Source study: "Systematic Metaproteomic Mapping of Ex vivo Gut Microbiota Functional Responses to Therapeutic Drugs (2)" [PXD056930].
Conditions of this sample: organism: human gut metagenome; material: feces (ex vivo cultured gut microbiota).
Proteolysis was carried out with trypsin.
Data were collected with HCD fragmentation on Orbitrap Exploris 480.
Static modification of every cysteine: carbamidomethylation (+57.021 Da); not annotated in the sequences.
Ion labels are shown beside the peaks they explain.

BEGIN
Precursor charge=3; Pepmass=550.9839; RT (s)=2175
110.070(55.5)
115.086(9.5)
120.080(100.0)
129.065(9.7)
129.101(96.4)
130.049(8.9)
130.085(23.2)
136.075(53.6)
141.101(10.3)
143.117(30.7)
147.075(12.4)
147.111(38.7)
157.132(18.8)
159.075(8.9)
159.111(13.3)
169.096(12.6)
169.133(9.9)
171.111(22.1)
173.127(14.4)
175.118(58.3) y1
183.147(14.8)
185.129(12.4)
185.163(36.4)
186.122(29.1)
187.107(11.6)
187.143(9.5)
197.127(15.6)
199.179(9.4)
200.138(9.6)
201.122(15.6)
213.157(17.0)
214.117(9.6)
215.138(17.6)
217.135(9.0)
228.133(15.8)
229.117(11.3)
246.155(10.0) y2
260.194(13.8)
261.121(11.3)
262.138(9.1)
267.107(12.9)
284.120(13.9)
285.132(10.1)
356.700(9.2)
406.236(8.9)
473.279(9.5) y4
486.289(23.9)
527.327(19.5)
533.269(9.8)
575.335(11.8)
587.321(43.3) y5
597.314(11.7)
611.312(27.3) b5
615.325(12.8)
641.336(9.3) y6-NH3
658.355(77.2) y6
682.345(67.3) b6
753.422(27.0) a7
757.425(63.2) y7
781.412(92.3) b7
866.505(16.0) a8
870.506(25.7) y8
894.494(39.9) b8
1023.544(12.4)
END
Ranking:
  RPELDAVIVANNIAR, probability 99%
Mods: none
Molecular formula: C71H123N23O22
Theoretical neutral mass: 1649.9213 Da
Mass error: +5.2 ppm
Matched intensity: 37%
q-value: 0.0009
Order taken from the database: R1-D5, N12-I13